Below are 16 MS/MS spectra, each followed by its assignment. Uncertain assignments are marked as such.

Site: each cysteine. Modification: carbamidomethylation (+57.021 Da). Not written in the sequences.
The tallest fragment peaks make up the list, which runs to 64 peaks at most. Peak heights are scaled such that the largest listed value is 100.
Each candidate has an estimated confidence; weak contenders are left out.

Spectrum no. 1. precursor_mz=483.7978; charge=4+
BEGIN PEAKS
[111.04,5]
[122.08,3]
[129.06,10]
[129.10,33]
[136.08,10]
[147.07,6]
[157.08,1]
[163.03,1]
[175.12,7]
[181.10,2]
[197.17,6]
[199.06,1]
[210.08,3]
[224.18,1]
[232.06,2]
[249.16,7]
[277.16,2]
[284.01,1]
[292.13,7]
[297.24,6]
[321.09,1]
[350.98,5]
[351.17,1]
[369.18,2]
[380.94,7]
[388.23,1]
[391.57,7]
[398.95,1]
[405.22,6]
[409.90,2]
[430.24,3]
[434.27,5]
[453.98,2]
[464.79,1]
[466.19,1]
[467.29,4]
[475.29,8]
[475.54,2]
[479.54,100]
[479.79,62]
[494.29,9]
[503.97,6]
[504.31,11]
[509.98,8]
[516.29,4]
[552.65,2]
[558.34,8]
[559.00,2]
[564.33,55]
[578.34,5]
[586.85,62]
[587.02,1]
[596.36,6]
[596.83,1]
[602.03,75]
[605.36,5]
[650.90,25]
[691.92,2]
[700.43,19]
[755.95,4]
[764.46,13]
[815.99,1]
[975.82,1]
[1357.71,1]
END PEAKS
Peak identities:
175.12	y1 +R
405.22	y3 +TE
430.24	y7(2+)
494.29	y8(2+) +K
558.34	y9(2+) +K
586.85	y10(2+) +G
391.57	y10(3+)
650.90	y11(2+) +K
434.27	y11(3+)
700.43	y12(2+) +V
467.29	y12(3+)
764.46	y13(2+) +Q
564.33	y14(3+) +Y
602.03	y15(3+) +L
578.34	y10-NH3(2+)
691.92	y12-NH3(2+)
755.95	y13-NH3(2+)
224.18	b2-H2O
388.23	b3-NH3
516.29	b4-NH3
464.79	b8-NH3(2+)
479.54	precursor-NH3(4+)
249.16	int(LY-CO)
277.16	int(LY)
292.13	int(YQ)
136.08	Y immonium
479.79	precursor-NH3(4+) isotope
Ranking:
1. KLYQVKGKKNIRATER 0.99
Mods: none
Explained intensity: 76%
Residues whose order the peaks leave open: N10-A13, T14-E15

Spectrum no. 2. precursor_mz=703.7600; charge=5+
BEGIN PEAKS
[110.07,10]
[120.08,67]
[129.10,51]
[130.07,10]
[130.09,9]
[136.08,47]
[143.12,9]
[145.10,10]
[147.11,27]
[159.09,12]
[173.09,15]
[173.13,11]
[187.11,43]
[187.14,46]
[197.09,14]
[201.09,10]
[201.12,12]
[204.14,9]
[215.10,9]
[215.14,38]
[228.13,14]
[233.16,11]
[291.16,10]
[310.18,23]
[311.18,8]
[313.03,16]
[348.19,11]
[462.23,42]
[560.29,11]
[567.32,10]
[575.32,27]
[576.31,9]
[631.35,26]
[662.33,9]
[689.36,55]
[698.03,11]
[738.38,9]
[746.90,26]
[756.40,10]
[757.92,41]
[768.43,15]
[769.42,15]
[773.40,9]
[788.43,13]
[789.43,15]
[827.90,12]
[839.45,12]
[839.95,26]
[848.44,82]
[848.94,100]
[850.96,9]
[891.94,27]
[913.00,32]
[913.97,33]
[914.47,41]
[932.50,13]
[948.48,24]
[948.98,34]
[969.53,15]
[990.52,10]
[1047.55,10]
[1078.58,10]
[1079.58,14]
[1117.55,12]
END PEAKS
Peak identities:
147.11	y1 +K
204.14	y2 +G
291.16	y3 +S
348.19	y4 +G
462.23	y5 +N
575.32	y6 +L
689.36	y7 +N
788.43	y8 +V
1117.55	y11 +AEE
215.14	b2 +TI
567.32	b11(2+)
631.35	b12(2+) +Q
848.44	b16(2+)
913.97	b17(2+) +M
129.10	y1-H2O
130.09	y1-NH3
187.11	y2-NH3
746.90	b14-NH3(2+)
839.45	b16-H2O(2+)
187.14	a2
145.10	int(TA-CO)
173.09	int(TA)
201.09	int(AE)
228.13	int(NL)
110.07	H immonium
120.08	F immonium
789.43	y8 isotope
839.95	b16-H2O(2+) isotope
848.94	b16(2+) isotope
Ranking:
1. TIGTKPVAHIDQFTADMLGSAELAEEVNLNGSGK as its M+1 isotope 0.90
Mods: none
Explained intensity: 60%
Residues whose order the peaks leave open: T1-I2, G3-D11, F13-D16, L18-L23, A24-E26

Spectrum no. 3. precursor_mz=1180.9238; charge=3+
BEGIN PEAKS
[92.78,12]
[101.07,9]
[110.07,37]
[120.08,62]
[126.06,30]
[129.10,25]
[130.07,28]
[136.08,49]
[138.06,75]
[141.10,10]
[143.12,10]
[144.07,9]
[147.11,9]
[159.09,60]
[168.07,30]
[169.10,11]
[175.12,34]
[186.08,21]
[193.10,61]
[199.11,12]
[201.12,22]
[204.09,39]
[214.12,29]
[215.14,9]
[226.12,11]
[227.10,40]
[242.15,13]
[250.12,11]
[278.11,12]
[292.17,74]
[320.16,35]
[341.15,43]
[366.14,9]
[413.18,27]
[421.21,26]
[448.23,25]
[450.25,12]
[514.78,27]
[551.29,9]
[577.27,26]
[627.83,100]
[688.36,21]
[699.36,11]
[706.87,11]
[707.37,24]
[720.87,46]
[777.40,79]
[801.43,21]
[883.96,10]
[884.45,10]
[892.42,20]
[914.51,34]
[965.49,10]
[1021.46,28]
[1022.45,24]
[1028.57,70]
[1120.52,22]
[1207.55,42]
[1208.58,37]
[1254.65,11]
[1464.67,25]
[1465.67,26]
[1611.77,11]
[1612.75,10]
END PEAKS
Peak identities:
175.12	y1 +R
448.23	y3 +CL
577.27	y4 +E
777.40	y6 +SL
892.42	y7 +D
1021.46	y8 +E
1120.52	y9 +V
1207.55	y10 +S
1464.67	y13 +GSL
1611.77	y14 +F
1208.58	y20(2+)
214.12	b2 +(carb)-AV
450.25	b4 +VH
551.29	b5 +T
688.36	b6 +H
801.43	b7 +L
914.51	b8 +L
1028.57	b9 +N
514.78	b9(2+)
1254.65	b11 +PE
627.83	b11(2+)
720.87	b12(2+) +W
883.96	b15(2+) +LVN
965.49	b16(2+) +Y
199.11	int(PE-CO)
201.12	int(SL)
227.10	int(PE)
250.12	int(NY-CO)
278.11	int(NY)
341.15	int(NPE)
413.18	int(PEW)
110.07	H immonium
120.08	F immonium
136.08	Y immonium
159.09	W immonium
1465.67	y13 isotope
Ranking:
1. (carb)-AVVHTHLLNPEWLVNYFGSLSVEDSLECLR 0.99
Mods: carbamylation on the N-terminus
Explained intensity: 64%
Residues whose order the peaks leave open: A1-V2, V3-H4, L13-N15, G18-L20, S25-L26, C28-L29

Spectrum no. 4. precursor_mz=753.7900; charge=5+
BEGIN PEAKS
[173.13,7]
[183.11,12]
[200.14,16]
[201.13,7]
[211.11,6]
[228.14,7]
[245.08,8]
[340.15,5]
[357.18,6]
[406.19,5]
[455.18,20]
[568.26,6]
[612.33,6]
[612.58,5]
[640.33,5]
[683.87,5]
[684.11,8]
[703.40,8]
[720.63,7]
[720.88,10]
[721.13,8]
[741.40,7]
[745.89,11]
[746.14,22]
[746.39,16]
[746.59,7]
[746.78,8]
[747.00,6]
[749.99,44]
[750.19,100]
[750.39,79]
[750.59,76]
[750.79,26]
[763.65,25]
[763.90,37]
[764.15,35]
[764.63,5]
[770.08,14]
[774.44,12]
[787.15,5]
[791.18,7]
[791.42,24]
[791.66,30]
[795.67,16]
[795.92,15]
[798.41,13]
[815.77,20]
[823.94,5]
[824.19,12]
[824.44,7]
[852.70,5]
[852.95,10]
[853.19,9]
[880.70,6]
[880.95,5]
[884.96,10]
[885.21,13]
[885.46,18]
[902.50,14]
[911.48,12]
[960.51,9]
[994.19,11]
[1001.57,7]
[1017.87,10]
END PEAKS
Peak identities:
770.08	y21(3+)
815.77	y22(3+) +H
911.48	y25(3+) +SSI
960.51	y26(3+) +F
994.19	y27(3+) +T
1017.87	y28(3+) +A
228.14	b2 +QV
357.18	b3 +E
211.11	b2-NH3
340.15	b3-NH3
455.18	b4-NH3
568.26	b5-NH3
200.14	a2
749.99	precursor-H2O(5+)
750.19	precursor-NH3(5+)
750.39	precursor-NH3(5+) isotope
750.59	precursor-NH3(5+) 2nd isotope
750.79	precursor-NH3(5+) 3rd isotope
Ranking:
1. QVEDLQATFSSIHSFQDLSSSILAQSRERVASAR as its M+1 isotope 0.60

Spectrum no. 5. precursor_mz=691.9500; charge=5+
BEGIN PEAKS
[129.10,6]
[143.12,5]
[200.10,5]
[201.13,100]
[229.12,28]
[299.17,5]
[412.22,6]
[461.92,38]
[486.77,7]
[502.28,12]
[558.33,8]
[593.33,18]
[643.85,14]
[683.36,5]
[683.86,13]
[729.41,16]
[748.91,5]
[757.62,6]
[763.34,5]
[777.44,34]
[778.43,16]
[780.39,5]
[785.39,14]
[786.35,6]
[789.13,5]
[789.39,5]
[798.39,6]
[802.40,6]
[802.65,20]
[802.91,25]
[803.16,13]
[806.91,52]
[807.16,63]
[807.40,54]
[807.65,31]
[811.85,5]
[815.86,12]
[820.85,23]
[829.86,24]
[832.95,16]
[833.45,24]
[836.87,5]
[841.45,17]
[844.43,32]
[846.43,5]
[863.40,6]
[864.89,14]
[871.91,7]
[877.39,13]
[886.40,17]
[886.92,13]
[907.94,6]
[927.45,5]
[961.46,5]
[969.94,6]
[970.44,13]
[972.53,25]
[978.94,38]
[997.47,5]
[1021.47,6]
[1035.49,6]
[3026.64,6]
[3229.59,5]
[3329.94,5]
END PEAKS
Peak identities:
502.28	y4
729.41	y6 +QV
844.43	y7 +D
972.53	y8 +K
486.77	y8(2+)
593.33	y10(2+) +NV
643.85	y11(2+) +T
461.92	y12(3+) +P
748.91	y13(2+) +L
777.44	y14(2+) +G
841.45	y15(2+) +Q
229.12	b2 +DI
683.36	y12-H2O(2+)
683.86	y12-NH3(2+)
832.95	y15-NH3(2+)
780.39	b7-NH3
201.13	a2
299.17	int(IQG)
412.22	int(PTNV)
833.45	y15-NH3(2+) isotope
Ranking:
1. DIAQQLQATCTSLGSSIQGLPTNVKDQVQQAR 0.90
Mods: only the fixed ones
Explained intensity: 41%
Residues whose order the peaks leave open: D1-I2, A3-I17, N23-V24, Q27-V28, Q29-R32

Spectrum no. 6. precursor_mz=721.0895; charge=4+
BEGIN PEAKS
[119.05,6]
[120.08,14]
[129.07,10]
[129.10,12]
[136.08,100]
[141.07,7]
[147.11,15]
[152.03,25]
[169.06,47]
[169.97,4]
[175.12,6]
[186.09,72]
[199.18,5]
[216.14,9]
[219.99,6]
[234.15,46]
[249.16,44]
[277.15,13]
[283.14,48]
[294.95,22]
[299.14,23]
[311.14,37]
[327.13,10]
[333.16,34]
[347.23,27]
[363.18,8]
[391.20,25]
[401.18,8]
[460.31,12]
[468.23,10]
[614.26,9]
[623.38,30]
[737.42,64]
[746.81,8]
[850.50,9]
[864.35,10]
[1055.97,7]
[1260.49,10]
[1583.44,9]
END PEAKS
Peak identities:
147.11	y1 +K
234.15	y2 +S
347.23	y3 +L
460.31	y4 +I
623.38	y5 +Y
737.42	y6 +N
850.50	y7 +L
186.09	b2 +GQ
333.16	b3 +F
129.10	y1-H2O
216.14	y2-H2O
169.06	b2-NH3
249.16	int(YI-CO)
277.15	int(YI)
283.14	int(FY-CO)
299.14	int(YY-CO)
311.14	int(FY)
327.13	int(YY)
363.18	int(PHQ)
391.20	int(LNY)
120.08	F immonium
136.08	Y immonium
Ranking:
1. GQFYYISDDTPHQSYDNLNYILSK 0.90
Mods: none
Explained intensity: 81%
Residues whose order the peaks leave open: G1-Q2, Y4-N17

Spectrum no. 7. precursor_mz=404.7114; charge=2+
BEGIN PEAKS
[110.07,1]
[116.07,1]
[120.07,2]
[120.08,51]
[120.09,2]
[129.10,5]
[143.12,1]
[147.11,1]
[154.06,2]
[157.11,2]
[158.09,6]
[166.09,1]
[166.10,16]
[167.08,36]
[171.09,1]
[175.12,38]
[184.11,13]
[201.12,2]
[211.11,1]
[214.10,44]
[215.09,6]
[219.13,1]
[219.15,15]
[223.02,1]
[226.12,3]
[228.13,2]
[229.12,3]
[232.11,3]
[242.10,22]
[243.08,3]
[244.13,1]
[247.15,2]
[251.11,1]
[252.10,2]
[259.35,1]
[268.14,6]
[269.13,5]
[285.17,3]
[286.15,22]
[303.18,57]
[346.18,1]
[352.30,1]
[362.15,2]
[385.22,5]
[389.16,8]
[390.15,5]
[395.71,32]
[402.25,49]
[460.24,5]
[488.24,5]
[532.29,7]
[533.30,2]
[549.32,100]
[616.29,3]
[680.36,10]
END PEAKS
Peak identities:
175.12	y1 +R
303.18	y2 +Q
402.25	y3 +V
549.32	y4 +F
680.36	y5 +M
157.11	y1-H2O
158.09	y1-NH3
285.17	y2-H2O
286.15	y2-NH3
385.22	y3-NH3
532.29	y4-NH3
242.10	b2-H2O
243.08	b2-NH3
389.16	b3-H2O
390.15	b3-NH3
488.24	b4-H2O
616.29	b5-H2O
232.11	a2
395.71	precursor-H2O(2+)
219.15	int(FV-CO)
228.13	int(VQ)
247.15	int(FV)
120.08	F immonium
Ranking:
1. QMFVQR 0.99
Mods: none
Explained intensity: 72%
Residues whose order the peaks leave open: none

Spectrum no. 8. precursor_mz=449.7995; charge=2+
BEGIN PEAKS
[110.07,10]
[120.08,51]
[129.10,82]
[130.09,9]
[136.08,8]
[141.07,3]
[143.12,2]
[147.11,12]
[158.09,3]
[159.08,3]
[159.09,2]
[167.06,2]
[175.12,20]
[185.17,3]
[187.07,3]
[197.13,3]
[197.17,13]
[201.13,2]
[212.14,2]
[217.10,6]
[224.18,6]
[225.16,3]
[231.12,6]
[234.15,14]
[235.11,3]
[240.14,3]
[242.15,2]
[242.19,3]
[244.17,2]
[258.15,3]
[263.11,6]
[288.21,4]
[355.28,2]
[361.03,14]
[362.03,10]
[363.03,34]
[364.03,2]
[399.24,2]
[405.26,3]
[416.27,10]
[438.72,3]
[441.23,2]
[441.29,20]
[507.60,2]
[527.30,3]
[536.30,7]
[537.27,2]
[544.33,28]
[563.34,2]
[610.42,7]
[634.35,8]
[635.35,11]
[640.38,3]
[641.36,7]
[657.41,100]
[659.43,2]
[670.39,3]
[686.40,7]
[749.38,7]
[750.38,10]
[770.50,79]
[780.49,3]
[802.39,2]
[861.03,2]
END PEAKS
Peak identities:
175.12	y1 +R
288.21	y2 +L
416.27	y3 +Q
544.33	y4 +Q
657.41	y5 +I
770.50	y6 +L
242.19	b2 +KL
355.28	b3 +I
158.09	y1-NH3
399.24	y3-NH3
527.30	y4-NH3
224.18	b2-H2O
225.16	b2-NH3
441.29	precursor-NH3(2+)
242.15	int(IQ)
Ranking:
1. KLIQQLR 0.80
2. KLLQQIR 0.20
The I/L forms fit the peaks equally well.

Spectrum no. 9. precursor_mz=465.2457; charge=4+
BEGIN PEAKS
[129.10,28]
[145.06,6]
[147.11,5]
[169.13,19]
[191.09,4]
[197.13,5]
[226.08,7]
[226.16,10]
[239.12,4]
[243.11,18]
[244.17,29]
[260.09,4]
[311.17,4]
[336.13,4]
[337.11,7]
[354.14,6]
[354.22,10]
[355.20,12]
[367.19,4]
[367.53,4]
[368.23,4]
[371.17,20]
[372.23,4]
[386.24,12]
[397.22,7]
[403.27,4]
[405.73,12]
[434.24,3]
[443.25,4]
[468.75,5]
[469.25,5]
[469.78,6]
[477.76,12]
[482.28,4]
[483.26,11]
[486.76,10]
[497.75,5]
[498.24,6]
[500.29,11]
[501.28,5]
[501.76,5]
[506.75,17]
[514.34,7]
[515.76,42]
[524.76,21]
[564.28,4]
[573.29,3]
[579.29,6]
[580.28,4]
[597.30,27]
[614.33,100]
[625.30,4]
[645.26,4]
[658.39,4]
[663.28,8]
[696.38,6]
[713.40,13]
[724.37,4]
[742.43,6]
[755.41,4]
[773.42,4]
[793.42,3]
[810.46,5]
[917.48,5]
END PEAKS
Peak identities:
147.11	y1 +K
244.17	y2 +P
372.23	y3 +Q
500.29	y4 +Q
614.33	y5 +N
713.40	y6 +V
810.46	y7 +P
405.73	y7(2+)
477.76	y9(2+) +GS
386.24	b4
514.34	b5 +K
773.42	b8 +N(deam)GS
524.76	b11(2+) +MGS
573.29	b12(2+) +P
129.10	y1-H2O
226.16	y2-H2O
354.22	y3-H2O
355.20	y3-NH3
482.28	y4-H2O
483.26	y4-NH3
597.30	y5-NH3
696.38	y6-NH3
793.42	y7-NH3
397.22	y7-NH3(2+)
468.75	y9-H2O(2+)
368.23	b4-H2O
755.41	b8-H2O
515.76	b11-H2O(2+)
564.28	b12-H2O(2+)
145.06	int(GS)
169.13	int(PV-CO)
197.13	int(PV)
243.11	int(NQ)
260.09	int(N(deam)GS)
311.17	int(PVN)
371.17	int(NQQ)
Ranking:
1. KGSLKN(deam)GSMGSPVNQQPK 0.99
Mods: deamidation on N6
Explained intensity: 76%
Residues whose order the peaks leave open: K1-L4, N6-S8, G10-S11

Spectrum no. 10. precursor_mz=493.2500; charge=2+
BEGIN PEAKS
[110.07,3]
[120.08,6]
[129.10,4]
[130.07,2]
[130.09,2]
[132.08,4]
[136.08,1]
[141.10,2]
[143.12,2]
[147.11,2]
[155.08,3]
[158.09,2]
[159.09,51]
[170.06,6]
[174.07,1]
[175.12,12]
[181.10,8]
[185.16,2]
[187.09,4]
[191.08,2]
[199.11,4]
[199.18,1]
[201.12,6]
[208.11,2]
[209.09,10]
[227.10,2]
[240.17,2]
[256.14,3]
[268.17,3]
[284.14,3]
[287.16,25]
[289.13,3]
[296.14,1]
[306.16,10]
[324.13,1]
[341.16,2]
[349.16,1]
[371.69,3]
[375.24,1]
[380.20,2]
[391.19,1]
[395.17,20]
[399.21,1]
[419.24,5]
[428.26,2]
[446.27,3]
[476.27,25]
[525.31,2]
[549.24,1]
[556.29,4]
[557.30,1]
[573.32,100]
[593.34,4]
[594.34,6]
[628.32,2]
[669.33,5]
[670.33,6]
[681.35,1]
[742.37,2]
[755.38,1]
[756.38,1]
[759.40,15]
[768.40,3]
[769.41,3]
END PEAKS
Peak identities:
175.12	y1 +R
306.16	y2 +M
419.24	y3 +I
476.27	y4 +G
573.32	y5 +P
287.16	y5(2+)
759.40	y6 +W
380.20	y6(2+)
227.10	b2 +Q(deam)P
158.09	y1-NH3
289.13	y2-NH3
556.29	y5-NH3
742.37	y6-NH3
371.69	y6-NH3(2+)
209.09	b2-H2O
395.17	b3-H2O
549.24	b5-H2O
199.11	a2
155.08	int(PG)
256.14	int(PW-CO)
268.17	int(PGI)
284.14	int(PW)
341.16	int(WPG)
399.21	int(PGIM)
159.09	W immonium
Ranking:
1. Q(deam)PWPGIMR 0.99
Mods: deamidation on Q1
Explained intensity: 74%
Residues whose order the peaks leave open: Q1-P2

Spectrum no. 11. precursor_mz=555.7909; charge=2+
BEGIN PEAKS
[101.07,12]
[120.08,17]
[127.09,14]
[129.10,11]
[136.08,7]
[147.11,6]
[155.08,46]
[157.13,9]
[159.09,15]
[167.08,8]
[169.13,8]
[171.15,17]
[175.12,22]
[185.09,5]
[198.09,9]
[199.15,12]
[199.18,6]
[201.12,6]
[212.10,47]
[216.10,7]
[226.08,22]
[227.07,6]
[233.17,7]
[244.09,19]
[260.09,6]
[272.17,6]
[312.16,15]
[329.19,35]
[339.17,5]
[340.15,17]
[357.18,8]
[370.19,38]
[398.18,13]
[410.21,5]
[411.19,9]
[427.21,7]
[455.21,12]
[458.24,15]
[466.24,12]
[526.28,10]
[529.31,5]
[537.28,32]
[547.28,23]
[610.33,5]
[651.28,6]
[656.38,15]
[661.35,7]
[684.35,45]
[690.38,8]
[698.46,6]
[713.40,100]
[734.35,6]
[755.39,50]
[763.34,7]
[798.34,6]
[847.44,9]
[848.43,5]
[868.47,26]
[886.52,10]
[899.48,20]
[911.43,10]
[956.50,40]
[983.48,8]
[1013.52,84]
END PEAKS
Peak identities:
175.12	y1 +R
272.17	y2 +P
329.19	y3 +G
458.24	y4 +E
656.38	y6 +VV
713.40	y7 +G
899.48	y8 +W
956.50	y9 +G
1013.52	y10 +G
155.08	b2 +PG
212.10	b3 +G
398.18	b4 +W
455.21	b5 +G
127.09	a2
370.19	a4
427.21	a5
547.28	precursor-NH3(2+)
171.15	int(VV-CO)
199.15	int(VV)
159.09	W immonium
Ranking:
1. PGGWGVVEGPR 0.99
Mods: none
Explained intensity: 54%
Residues whose order the peaks leave open: none

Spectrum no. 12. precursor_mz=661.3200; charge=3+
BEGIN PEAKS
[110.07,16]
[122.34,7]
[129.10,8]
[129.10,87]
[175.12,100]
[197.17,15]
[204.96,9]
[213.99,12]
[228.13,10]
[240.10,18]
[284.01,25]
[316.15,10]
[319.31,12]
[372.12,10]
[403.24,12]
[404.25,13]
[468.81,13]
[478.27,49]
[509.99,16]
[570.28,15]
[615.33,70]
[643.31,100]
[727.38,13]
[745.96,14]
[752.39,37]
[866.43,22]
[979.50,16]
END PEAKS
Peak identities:
175.12	y1 +R
478.27	y4 +TTT
615.33	y5 +H
866.43	y7 +NH
228.13	int(LN)
110.07	H immonium
Ranking:
1. KLDQEMEQ(deam)LNHHTTTR 0.45
2. KLDQ(deam)EMEQLNHHTTTR 0.40
Positional isomers that this scan does not fully resolve.

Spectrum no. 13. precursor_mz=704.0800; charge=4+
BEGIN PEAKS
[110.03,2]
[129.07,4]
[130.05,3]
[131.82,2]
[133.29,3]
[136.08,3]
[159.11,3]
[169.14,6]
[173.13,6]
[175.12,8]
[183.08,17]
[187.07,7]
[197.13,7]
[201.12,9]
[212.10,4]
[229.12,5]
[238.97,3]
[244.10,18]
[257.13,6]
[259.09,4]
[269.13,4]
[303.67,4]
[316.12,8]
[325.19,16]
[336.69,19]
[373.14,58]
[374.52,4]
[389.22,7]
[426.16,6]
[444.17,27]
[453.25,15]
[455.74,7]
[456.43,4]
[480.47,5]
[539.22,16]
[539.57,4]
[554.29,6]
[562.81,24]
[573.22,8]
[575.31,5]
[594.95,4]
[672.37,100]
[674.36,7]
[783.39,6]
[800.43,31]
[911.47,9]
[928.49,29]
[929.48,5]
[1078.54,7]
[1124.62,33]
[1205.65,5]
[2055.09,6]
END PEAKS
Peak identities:
175.12	y1 +R
389.22	y3 +VD
575.31	y5 +SV
672.37	y6 +P
336.69	y6(2+)
800.43	y7 +Q
928.49	y8 +Q
1124.62	y10 +PV
562.81	y10(2+)
130.05	b1 +(ac)-S
316.12	b3 +AD
373.14	b4 +G
444.17	b5 +A
573.22	b6 +E
911.47	y8-NH3
455.74	y8-H2O(2+)
554.29	y10-NH3(2+)
183.08	b2-H2O
426.16	b5-H2O
129.07	int(GA)
169.14	int(PV-CO)
173.13	int(VT-CO)
187.07	int(AD)
197.13	int(PV)
201.12	int(VT)
229.12	int(VE)
244.10	int(ADG)
257.13	int(QQ)
259.09	int(EE)
325.19	int(PVQ)
453.25	int(PVQQ)
Ranking:
1. (ac)-SADGAEADGSTQVTVEEPVQQPSVVDR 0.90
Mods: acetylation on the N-terminus
Explained intensity: 84%
Residues whose order the peaks leave open: A2-D3, A7-E17, P18-V19, S23-V24, V25-D26

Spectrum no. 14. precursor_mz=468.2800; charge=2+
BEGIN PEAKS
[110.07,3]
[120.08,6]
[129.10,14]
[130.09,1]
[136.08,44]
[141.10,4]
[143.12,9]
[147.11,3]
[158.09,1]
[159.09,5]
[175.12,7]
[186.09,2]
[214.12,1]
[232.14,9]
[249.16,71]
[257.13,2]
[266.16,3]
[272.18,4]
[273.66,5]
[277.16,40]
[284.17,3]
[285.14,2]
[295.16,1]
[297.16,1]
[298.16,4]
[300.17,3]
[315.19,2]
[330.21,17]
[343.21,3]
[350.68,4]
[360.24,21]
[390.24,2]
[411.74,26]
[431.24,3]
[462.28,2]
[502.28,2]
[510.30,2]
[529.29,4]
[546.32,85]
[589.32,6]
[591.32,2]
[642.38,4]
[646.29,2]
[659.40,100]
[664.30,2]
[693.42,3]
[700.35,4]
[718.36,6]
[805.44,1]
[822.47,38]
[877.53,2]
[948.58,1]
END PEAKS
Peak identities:
175.12	y1 +R
232.14	y2 +G
360.24	y3 +K
546.32	y4 +W
273.66	y4(2+)
659.40	y5 +I
330.21	y5(2+)
822.47	y6 +Y
411.74	y6(2+)
277.16	b2 +IY
390.24	b3 +I
158.09	y1-NH3
343.21	y3-NH3
529.29	y4-NH3
642.38	y5-NH3
805.44	y6-NH3
249.16	a2
272.18	int(IW-CO)
300.17	int(IW)
315.19	int(WK)
136.08	Y immonium
159.09	W immonium
Ranking:
1. IYIWKGR 0.99
Mods: none
Explained intensity: 83%
Residues whose order the peaks leave open: none

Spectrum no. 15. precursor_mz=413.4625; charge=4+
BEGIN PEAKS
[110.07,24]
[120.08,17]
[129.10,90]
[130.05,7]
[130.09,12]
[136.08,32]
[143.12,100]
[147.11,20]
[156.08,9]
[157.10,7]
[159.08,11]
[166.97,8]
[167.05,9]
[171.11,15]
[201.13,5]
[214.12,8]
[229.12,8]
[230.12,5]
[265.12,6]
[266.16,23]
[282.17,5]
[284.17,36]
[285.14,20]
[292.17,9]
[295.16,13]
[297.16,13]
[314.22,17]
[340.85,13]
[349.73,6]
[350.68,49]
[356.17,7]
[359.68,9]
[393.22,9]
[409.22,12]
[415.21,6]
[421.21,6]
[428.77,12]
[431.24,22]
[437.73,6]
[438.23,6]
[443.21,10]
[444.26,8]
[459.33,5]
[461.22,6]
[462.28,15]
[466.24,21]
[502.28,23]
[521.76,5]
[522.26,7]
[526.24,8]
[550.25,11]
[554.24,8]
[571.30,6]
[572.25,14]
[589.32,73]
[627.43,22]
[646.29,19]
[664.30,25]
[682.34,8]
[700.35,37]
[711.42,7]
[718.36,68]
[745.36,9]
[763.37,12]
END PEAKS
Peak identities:
147.11	y1 +K
284.17	y2 +H
431.24	y3 +F
502.28	y4 +A
589.32	y5 +S
295.16	y5(2+)
718.36	y6 +E
359.68	y6(2+)
409.22	y7(2+) +V
437.73	y8(2+) +G
466.24	y9(2+) +G
171.11	b2 +GL
462.28	b4 +KY
129.10	y1-H2O
130.09	y1-NH3
266.16	y2-H2O
571.30	y5-H2O
700.35	y6-H2O
350.68	y6-H2O(2+)
521.76	y10-H2O(2+)
444.26	b4-H2O
143.12	a2
157.10	int(GV)
159.08	int(SA)
201.13	int(VE-CO)
214.12	int(GGV)
229.12	int(VE)
285.14	int(FH)
292.17	int(KY)
356.17	int(AFH)
421.21	int(KYQ(deam))
443.21	int(SAFH)
550.25	int(KYQ(deam)E)
110.07	H immonium
120.08	F immonium
136.08	Y immonium
438.23	y8(2+) isotope
522.26	y10-H2O(2+) isotope
Ranking:
1. GLKYQ(deam)EGGVESAFHK 0.98
Mods: deamidation on Q5
Explained intensity: 76%
Residues whose order the peaks leave open: G1-L2, K3-Y4, Q5-E6

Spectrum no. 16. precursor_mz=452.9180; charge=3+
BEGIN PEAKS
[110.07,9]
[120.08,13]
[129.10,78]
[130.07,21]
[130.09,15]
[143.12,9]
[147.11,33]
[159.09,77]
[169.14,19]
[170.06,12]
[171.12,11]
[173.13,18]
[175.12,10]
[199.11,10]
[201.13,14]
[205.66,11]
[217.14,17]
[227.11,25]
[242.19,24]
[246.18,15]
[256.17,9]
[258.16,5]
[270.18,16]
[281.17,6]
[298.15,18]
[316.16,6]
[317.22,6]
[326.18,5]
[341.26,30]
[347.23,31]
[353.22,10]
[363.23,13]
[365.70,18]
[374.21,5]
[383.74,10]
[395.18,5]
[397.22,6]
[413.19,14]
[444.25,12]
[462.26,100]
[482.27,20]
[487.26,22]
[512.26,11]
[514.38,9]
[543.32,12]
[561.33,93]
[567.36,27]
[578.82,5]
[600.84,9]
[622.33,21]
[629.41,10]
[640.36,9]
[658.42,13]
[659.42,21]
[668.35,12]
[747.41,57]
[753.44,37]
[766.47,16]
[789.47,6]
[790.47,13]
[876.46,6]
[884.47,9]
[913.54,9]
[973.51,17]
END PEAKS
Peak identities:
147.11	y1 +K
246.18	y2 +V
347.23	y3 +T
462.26	y4 +D
561.33	y5 +V
281.17	y5(2+)
747.41	y6 +W
374.21	y6(2+)
876.46	y7 +E
973.51	y8 +P
487.26	y8(2+)
600.84	y10(2+) +KV
130.09	y1-NH3
444.25	y4-H2O
543.32	y5-H2O
365.70	y6-NH3(2+)
129.10	a1
173.13	int(TV-CO)
199.11	int(PE-CO)
201.13	int(TV)
227.11	int(PE)
298.15	int(VDT-H2O)
316.16	int(VDT)
326.18	int(VPE)
395.18	int(PEW-H2O)
413.19	int(PEW)
512.26	int(VPEW)
159.09	W immonium
Ranking:
1. (carb)-LKVPEWVDTVK 0.90
Mods: carbamylation on the N-terminus
Explained intensity: 60%
Residues whose order the peaks leave open: K2-V3

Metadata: Sampled organism(s): Homo sapiens. Enzymatic digestion was performed using trypsin. How were the ions fragmented? By HCD.